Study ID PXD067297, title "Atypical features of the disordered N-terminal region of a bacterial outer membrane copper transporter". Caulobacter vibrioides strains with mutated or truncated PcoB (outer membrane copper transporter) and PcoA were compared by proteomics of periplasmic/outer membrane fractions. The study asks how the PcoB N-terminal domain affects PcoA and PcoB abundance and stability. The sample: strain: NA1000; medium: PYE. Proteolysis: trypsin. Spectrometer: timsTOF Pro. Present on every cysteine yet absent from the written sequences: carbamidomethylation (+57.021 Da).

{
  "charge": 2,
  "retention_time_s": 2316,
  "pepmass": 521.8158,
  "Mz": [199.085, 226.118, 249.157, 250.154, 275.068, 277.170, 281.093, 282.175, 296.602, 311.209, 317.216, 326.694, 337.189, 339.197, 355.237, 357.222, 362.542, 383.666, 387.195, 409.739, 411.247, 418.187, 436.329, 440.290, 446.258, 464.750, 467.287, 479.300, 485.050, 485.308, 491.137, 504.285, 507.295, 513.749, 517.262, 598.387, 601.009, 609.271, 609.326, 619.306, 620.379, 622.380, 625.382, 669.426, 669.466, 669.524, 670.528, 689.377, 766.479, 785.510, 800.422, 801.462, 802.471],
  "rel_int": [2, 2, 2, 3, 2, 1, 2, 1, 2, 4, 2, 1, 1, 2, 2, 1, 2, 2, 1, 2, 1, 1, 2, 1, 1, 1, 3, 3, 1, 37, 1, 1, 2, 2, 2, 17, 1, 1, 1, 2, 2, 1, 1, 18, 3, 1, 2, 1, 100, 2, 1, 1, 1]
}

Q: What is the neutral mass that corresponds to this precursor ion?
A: Neutral mass = 2 × (m/z − 1.00728) = 1041.617 Da.

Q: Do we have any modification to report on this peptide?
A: The answer is no.

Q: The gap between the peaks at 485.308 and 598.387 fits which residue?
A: A difference of 113.079 is observed; it matches leucine or isoleucine (L/I), residue mass 113.084.

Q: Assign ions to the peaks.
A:
ion	m/z
int(PAG)	226.118
a2+	249.157
y3+	317.216
y9++	440.290
y5+	485.308
y6+	598.387
y7+	669.426
y8+	766.479

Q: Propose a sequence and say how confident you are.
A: YLPAIPAGLK
Posterior probability: 0.99
Alternatives: -